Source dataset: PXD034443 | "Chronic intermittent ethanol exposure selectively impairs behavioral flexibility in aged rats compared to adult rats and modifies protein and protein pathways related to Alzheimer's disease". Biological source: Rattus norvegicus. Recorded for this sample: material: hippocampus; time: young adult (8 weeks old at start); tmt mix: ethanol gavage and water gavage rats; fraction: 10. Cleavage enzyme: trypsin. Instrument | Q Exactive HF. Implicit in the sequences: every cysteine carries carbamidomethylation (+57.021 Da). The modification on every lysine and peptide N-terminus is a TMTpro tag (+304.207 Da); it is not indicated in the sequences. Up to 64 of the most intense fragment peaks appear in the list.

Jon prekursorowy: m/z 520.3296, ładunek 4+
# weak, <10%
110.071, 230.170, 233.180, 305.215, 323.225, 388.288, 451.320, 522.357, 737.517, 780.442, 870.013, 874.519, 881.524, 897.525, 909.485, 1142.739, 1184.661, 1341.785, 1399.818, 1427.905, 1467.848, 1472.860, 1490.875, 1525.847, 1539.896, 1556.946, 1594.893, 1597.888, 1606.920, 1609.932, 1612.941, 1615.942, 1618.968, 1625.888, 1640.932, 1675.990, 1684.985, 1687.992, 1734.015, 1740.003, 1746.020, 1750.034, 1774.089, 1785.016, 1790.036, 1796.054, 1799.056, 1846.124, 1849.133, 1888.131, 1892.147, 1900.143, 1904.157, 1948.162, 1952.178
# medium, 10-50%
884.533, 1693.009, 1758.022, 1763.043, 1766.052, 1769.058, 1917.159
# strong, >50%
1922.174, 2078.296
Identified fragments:
451.320 → y1 +K
522.357 → y2 +A
780.442 → y4 +EE
909.485 → y5 +E
1341.785 → y6 +K
737.517 → b1 +K
1427.905 → b4 +KEE
1556.946 → b5 +E
2078.296 → prec
305.215 → cleaved tag
Candidate peptides:
1. KKEEEAK (probable, 90%)
Modified residues: only the fixed ones | Molecular formula: C68[13C]28H164N14[15N]8O26 | Precursor mass error: +0.2 ppm | Bonds covered: 6 of 6 | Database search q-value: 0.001 | Precursor neutral mass: 2077.289 Da